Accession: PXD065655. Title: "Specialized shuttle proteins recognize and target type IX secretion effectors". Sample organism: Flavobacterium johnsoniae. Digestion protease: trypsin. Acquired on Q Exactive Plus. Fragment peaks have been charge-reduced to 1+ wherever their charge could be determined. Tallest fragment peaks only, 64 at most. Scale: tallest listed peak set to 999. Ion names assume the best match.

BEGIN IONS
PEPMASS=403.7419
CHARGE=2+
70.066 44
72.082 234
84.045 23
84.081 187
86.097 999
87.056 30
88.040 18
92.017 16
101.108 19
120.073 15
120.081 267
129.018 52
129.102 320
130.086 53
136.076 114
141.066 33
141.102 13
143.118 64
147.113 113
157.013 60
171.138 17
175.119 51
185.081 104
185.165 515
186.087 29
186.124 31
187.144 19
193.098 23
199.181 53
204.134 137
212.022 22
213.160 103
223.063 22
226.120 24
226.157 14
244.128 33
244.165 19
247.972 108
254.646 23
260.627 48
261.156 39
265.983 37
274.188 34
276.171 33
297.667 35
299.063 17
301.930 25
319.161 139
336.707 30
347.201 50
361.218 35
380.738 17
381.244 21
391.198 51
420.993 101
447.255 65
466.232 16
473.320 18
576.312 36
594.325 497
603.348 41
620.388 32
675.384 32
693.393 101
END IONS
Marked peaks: 147.11 y1; 204.13 y2; 319.16 y3; 447.26 y4; 594.33 y5; 297.67 y5^2+; 693.39 y6; 347.20 y6^2+; 213.16 b2; 603.35 b5; 129.10 y1-18; 130.09 y1-17; 186.12 y2-18; 576.31 y5-18; 675.38 y6-18; 185.17 a2; 244.13 int. KD; 276.17 int. FK; 391.20 int. FKD; 72.08 imm. V; 84.08 imm. K-17; 86.10 imm. L/I; 88.04 imm. D; 101.11 imm. K; 120.08 imm. F
Likeliest peptide: LVFKDGK
Chance of being right: 65%
Competing matches: IVFKDGK (35%)